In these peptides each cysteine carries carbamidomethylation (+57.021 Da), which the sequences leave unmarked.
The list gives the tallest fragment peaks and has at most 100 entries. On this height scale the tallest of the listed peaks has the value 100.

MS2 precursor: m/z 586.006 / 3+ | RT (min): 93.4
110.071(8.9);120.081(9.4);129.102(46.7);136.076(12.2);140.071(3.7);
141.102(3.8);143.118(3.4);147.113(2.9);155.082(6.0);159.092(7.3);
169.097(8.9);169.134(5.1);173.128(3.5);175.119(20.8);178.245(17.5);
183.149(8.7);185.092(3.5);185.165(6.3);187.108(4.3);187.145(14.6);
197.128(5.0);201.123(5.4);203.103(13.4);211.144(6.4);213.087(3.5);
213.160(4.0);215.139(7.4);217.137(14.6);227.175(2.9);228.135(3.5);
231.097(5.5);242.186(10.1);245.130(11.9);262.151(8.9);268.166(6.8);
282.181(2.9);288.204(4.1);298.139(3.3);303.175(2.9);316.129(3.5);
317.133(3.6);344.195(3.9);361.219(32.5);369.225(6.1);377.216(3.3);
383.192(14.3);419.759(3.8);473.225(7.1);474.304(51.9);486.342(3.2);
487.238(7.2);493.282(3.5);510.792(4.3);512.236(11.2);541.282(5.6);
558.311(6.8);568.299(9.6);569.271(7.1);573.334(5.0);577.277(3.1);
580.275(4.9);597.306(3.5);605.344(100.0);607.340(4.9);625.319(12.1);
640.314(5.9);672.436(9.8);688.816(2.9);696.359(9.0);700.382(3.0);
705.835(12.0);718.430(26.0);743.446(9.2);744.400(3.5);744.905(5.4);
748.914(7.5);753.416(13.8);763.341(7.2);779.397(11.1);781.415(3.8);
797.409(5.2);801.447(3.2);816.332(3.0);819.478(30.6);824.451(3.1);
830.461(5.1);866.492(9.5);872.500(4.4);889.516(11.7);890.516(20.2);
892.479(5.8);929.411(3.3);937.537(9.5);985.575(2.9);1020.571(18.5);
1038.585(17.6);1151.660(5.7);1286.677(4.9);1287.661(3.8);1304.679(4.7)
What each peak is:
* 175.119 = y(1)
* 262.151 = y(2)
* 361.219 = y(3)
* 474.304 = y(4)
* 605.344 = y(5)
* 303.175 = y(5) 2+
* 718.430 = y(6)
* 819.478 = y(7)
* 890.516 = y(8)
* 1304.679 = y(12)
* 242.186 = b(2)
* 753.416 = b(7)
* 377.216 = b(7) 2+
* 866.492 = b(8)
* 937.537 = b(9)
* 1038.585 = b(10)
* 1151.660 = b(11)
* 344.195 = y(3)-NH3
* 872.500 = y(8)-H2O
* 985.575 = y(9)-H2O
* 558.311 = y(10)-NH3 2+
* 1286.677 = y(12)-H2O
* 1287.661 = y(12)-NH3
* 700.382 = y(13)-H2O 2+
* 748.914 = y(14)-H2O 2+
* 607.340 = b(6)-NH3
* 1020.571 = b(10)-H2O
* 510.792 = b(10)-H2O 2+
* 169.097 = int(VS-H2O)
* 183.149 = int(PL-CO)
* 185.165 = int(IV-CO)
* 187.108 = int(VS)
* 187.145 = int(TI-CO)
* 197.128 = int(TI-H2O)
* 211.144 = int(PL)
* 213.160 = int(IV)
* 215.139 = int(TI)
* 217.137 = int(IM-CO)
* 245.130 = int(IM)
* 268.166 = int(PLG)
* 383.192 = int(PLGD)
* 512.236 = int(PLGDE)
* 625.319 = int(PLGDEL)
Ranking:
1. LKPLGDELATIMIVSR [firm, 98%]
PTMs: none
Chemical formula: C78H138N20O23S
Bonds covered: 11 of 15
Neutral mass: 1754.996 Da
Peptide ends: one end was not made by the enzyme

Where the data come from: The sample originates from Moorella thermoacetica ATCC 39073. Sample conditions: strain: ATCC 39073. Digested with trypsin. Tandem mass spectra were obtained on Orbitrap Fusion Lumos by means of HCD fragmentation.